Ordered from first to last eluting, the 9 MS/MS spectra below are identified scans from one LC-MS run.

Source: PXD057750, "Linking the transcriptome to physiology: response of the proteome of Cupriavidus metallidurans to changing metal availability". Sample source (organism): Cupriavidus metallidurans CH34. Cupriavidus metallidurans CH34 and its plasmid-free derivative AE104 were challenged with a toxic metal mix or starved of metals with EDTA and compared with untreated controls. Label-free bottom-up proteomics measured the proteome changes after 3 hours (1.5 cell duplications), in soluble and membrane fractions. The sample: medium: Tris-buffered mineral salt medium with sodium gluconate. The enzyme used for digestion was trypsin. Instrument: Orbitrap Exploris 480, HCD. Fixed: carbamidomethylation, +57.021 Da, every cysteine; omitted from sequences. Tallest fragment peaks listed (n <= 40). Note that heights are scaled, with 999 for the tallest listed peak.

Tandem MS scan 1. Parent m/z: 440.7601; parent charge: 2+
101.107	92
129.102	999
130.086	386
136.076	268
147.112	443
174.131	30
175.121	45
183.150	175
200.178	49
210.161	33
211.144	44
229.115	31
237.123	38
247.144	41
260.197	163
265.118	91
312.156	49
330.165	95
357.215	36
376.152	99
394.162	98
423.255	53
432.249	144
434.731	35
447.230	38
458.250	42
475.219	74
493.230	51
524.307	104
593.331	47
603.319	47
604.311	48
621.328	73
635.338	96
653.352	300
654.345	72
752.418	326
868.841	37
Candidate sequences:
  KVETYLK - 99%
Modifications: none | Monoisotopic mass: 879.5066 Da | Cleavages seen: 6 of 6 | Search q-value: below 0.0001 | Protein: Isocitrate dehydrogenase [NADP] (icdA, Q1LGX5) | Residues whose order the peaks leave open: none
Matched peaks:
- 147.112: y1
- 260.197: y2
- 423.255: y3
- 524.307: y4
- 653.352: y5
- 752.418: y6
- 357.215: b3
- 621.328: b5
- 129.102: y1-H2O
- 130.086: y1-NH3
- 635.338: y5-H2O
- 210.161: b2-H2O
- 211.144: b2-NH3
- 603.319: b5-H2O
- 101.107: a1
- 200.178: a2
- 593.331: a5
- 432.249: prec-NH3^2
- 237.123: int. TY-CO
- 265.118: int. TY
- 312.156: int. VET-H2O
- 330.165: int. VET
- 376.152: int. ETY-H2O
- 394.162: int. ETY
- 493.230: int. VETY
- 136.076: imm. Y

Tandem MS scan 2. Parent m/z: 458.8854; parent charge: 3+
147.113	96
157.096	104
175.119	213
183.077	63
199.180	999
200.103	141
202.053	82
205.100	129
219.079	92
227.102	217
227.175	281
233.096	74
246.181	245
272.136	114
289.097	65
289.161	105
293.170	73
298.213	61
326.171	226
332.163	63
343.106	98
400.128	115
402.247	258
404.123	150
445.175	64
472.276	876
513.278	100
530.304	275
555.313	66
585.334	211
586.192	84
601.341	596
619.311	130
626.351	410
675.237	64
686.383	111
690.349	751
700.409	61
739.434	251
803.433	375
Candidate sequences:
  EACGADAVAQINR - 99%
Modifications: only the fixed ones | Monoisotopic mass: 1373.6358 Da | Cleavages seen: 6 of 12 | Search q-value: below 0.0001 | Protein: Polyprenyl-pyrophosphate binding protein (yceI, Q1LJ50) | Residues whose order the peaks leave open: E1-A7
Matched peaks:
- 175.119: y1
- 289.161: y2
- 402.247: y3
- 530.304: y4
- 601.341: y5
- 700.409: y6
- 675.237: b7
- 272.136: y2-NH3
- 513.278: y4-NH3
- 183.077: b2-H2O
- 343.106: b3-H2O
- 400.128: b4-H2O
- 586.192: b6-H2O
- 289.097: int. ACG
- 404.123: int. CGAD

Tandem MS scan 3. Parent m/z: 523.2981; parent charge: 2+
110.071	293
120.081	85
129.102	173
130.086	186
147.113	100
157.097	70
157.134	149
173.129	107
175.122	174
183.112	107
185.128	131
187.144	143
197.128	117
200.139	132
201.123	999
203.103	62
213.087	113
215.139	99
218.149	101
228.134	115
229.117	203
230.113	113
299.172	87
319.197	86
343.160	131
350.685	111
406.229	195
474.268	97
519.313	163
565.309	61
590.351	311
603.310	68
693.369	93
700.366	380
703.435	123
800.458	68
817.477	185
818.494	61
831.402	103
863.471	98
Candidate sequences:
  DLNLALSTAK - 99%
Modifications: none | Monoisotopic mass: 1044.5815 Da | Cleavages seen: 8 of 9 | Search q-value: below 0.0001 | Protein: Tartronate semialdehyde reductase (garR, Q1LMW1) | Residues whose order the peaks leave open: D1-L2
Matched peaks:
- 147.113: y1
- 218.149: y2
- 319.197: y3
- 406.229: y4
- 519.313: y5
- 590.351: y6
- 703.435: y7
- 817.477: y8
- 229.117: b2
- 343.160: b3
- 129.102: y1-H2O
- 130.086: y1-NH3
- 200.139: y2-H2O
- 201.123: a2
- 157.134: int. LA-CO
- 185.128: int. LA
- 228.134: int. LN
- 299.172: int. NLA

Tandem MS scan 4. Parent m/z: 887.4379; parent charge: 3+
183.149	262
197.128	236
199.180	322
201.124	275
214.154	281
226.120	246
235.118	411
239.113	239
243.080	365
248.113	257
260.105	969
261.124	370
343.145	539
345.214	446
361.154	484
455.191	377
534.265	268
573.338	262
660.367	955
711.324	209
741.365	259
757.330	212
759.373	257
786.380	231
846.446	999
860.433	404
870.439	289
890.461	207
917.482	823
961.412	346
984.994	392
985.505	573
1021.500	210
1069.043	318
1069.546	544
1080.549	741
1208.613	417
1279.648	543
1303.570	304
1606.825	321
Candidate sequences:
  MQTYPAPHEGLGVAQYAWSTSPLR - 90%
Modifications: none | Monoisotopic mass: 2659.2853 Da | Cleavages seen: 11 of 23 | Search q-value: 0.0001 | Protein: Exoribonuclease II (RNB)-family protein (Rmet_3056, Q1LIU8) | Residues whose order the peaks leave open: M1-Q2, P5-A6, P7-V13, T20-R24
Matched peaks:
- 573.338: y5
- 660.367: y6
- 846.446: y7
- 917.482: y8
- 1080.549: y9
- 1208.613: y10
- 1279.648: y11
- 984.994: y18^2
- 1069.043: y20^2
- 260.105: b2
- 361.154: b3
- 243.080: b2-NH3
- 343.145: b3-H2O
- 235.118: int. PH
- 261.124: int. YP
- 534.265: int. PHEGL
- 1069.546: y20^2 13C

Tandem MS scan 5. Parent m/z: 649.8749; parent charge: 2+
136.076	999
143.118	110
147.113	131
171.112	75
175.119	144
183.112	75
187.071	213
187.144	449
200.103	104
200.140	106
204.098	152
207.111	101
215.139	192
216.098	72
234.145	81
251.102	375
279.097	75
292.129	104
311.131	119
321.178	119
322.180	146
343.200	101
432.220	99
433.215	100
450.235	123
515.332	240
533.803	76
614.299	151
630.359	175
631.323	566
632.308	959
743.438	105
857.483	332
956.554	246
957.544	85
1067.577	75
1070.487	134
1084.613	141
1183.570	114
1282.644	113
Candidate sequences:
  TLQVNIDGLLGR - 99%
Modifications: none | Monoisotopic mass: 1297.7354 Da | Cleavages seen: 7 of 11 | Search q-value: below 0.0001 | Protein: HTH cro/C1-type domain-containing protein (Rmet_2107, Q1LLJ0) | Residues whose order the peaks leave open: T1-L2, G8-G11
Matched peaks:
- 175.119: y1
- 515.332: y5
- 630.359: y6
- 743.438: y7
- 857.483: y8
- 956.554: y9
- 1084.613: y10
- 215.139: b2
- 343.200: b3
- 1067.577: y10-NH3
- 533.803: y10-H2O^2
- 187.144: a2

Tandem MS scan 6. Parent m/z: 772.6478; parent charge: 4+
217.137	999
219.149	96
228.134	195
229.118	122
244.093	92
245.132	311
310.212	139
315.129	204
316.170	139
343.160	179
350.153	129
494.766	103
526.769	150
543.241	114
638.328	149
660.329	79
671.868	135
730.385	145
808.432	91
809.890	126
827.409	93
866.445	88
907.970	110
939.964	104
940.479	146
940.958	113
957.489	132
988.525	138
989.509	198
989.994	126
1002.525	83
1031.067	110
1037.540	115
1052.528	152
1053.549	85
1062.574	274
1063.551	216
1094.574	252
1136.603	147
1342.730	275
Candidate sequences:
  MIAENIDIPIVFITGHGDVPM[Oxidation]AVSTM[Oxidation]KR - 90%
Modifications: oxidation on M21 and oxidation on M26 | Monoisotopic mass: 3086.5603 Da | Cleavages seen: 10 of 27 | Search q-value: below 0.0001 | Protein: Two component transcriptional regulator, LuxR family (Rmet_1194, Q1LP46) | Residues whose order the peaks leave open: M1-I2, E4-I8, P9-I10, T14-V19, P20-M21, A22-V23, S24-R28
Matched peaks:
- 638.328: y5
- 808.432: y7
- 1052.528: y9
- 526.769: y9^2
- 809.890: y15^2
- 866.445: y16^2
- 939.964: y17^2
- 989.509: y18^2
- 1094.574: y20^2
- 245.132: b2
- 316.170: b3
- 988.525: y9-CH4SO
- 494.766: y9-CH4SO^2
- 907.970: y17-CH4SO^2
- 1037.540: y19-NH3^2
- 1062.574: y20-CH4SO^2
- 217.137: a2
- 228.134: int. NI
- 229.118: int. ID
- 244.093: int. EN
- 310.212: int. PIV
- 315.129: int. AEN
- 343.160: int. NID

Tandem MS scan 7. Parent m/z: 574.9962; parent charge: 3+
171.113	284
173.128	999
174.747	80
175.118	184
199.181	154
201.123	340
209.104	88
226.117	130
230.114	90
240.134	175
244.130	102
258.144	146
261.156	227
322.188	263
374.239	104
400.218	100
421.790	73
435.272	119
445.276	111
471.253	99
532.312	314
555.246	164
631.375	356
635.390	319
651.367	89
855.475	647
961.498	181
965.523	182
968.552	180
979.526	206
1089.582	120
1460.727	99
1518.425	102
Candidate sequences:
  TVLAHLENTIVSALNK - 99%
Modifications: none | Monoisotopic mass: 1721.9676 Da | Cleavages seen: 8 of 15 | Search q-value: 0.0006 | Protein: Histone-like DNA-binding protein (Rmet_4742, Q1LE22) | Residues whose order the peaks leave open: T1-V2, L3-L6, E7-T9, N15-K16
Matched peaks:
- 261.156: y2
- 374.239: y3
- 445.276: y4
- 532.312: y5
- 631.375: y6
- 201.123: b2
- 635.390: b6
- 979.526: b9
- 244.130: y2-NH3
- 258.144: y5-NH3^2
- 961.498: b9-H2O
- 173.128: a2
- 209.104: int. AH
- 322.188: int. LAH
- 435.272: int. LAHL

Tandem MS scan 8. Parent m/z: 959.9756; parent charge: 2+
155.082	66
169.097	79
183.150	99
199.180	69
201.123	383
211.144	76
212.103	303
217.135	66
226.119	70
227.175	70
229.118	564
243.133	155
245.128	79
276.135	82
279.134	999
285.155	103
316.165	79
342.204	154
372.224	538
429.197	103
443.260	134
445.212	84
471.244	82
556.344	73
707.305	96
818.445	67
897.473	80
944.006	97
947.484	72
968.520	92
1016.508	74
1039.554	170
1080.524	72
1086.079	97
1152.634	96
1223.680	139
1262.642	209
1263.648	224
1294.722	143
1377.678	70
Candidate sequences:
  DLIEADPFAEFDLAPGAK - 99%
Modifications: none | Monoisotopic mass: 1917.9360 Da | Cleavages seen: 10 of 17 | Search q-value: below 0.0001 | Protein: DUF1697 domain-containing protein (Rmet_4434, Q1LEX7) | Residues whose order the peaks leave open: D1-L2, P7-A9, F11-D12, P15-K18
Matched peaks:
- 372.224: y4
- 443.260: y5
- 556.344: y6
- 818.445: y8
- 947.484: y9
- 1262.642: y12
- 1377.678: y13
- 229.118: b2
- 342.204: b3
- 471.244: b4
- 201.123: a2
- 226.119: int. APG
- 316.165: int. PFA
- 429.197: int. IEAD
- 707.305: int. PFAEFD
- 1263.648: y12 13C

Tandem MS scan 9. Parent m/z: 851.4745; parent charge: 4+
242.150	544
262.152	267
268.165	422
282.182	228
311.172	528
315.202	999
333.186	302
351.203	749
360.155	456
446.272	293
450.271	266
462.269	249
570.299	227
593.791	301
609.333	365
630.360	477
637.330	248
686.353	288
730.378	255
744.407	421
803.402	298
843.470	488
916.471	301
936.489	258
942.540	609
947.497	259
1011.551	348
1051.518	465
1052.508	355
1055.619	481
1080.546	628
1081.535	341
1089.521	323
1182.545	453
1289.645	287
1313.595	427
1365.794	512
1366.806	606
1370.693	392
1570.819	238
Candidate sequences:
  SIPFDPIKDFEPIAPVATVPNVLVVNPAFPAK - 90%
Modifications: none | Monoisotopic mass: 3401.8639 Da | Cleavages seen: 10 of 31 | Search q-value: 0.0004 | Protein: Extra-cytoplasmic solute receptor (bugT, Q1LGM4) | Residues whose order the peaks leave open: S1-E11, P12-A14, P15-V19, P20-V22, P27-A28, P30-K32
Matched peaks:
- 315.202: y3
- 462.269: y4
- 630.360: y6
- 744.407: y7
- 843.470: y8
- 942.540: y9
- 1055.619: y10
- 1365.794: y13
- 1289.645: b11
- 1570.819: b14
- 268.165: int. APV
- 282.182: int. PIA
- 311.172: int. VPN
- 360.155: int. PFD
- 730.378: int. PIKDFE
- 1366.806: y13 13C